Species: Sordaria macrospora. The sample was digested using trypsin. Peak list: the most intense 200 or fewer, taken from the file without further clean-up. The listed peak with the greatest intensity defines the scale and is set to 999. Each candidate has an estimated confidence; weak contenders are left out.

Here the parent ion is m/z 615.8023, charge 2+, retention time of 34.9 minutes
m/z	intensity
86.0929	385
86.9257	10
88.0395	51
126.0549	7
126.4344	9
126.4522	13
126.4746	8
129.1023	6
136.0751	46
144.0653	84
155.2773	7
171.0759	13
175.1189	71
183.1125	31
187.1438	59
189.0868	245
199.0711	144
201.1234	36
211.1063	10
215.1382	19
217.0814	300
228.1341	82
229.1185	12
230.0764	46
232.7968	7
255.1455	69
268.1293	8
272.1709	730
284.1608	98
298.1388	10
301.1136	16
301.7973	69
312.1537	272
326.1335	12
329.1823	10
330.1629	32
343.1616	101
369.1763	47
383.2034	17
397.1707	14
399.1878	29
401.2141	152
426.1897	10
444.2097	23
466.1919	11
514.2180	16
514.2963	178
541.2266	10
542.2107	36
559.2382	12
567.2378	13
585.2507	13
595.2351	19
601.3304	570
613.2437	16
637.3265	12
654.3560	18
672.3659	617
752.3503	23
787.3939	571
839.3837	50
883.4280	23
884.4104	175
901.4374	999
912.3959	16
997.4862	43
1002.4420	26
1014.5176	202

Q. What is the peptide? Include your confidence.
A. DTLNDASLEPR
Estimated confidence: 99%

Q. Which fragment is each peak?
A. a1 = 88.04, y1 = 175.12, int. SL-H2O = 183.11, int. TL-CO = 187.14, a2 = 189.09, b2-H2O = 199.07, int. SL = 201.12, int. TL = 215.14, b2 = 217.08, int. LN = 228.13, int. ND = 230.08, y2-NH3 = 255.15, y2 = 272.17, int. NDA = 301.11, b3-H2O = 312.15, int. TLN = 329.18, b3 = 330.16, int. LND = 343.16, y3-H2O = 383.20, y3 = 401.21, b4 = 444.21, y4 = 514.30, b5-H2O = 541.23, b5-NH3 = 542.21, b5 = 559.24, y5 = 601.33, b6-NH3 = 613.24, y6-H2O = 654.36, y6 = 672.37, y7 = 787.39, y8-H2O = 883.43, y8-NH3 = 884.41, y8 = 901.44, y9-NH3 = 997.49, y9 = 1014.52

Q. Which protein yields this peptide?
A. DEAD/DEAH box helicase (SMACR_01134, A0A8S8ZM46), residues 982 to 992.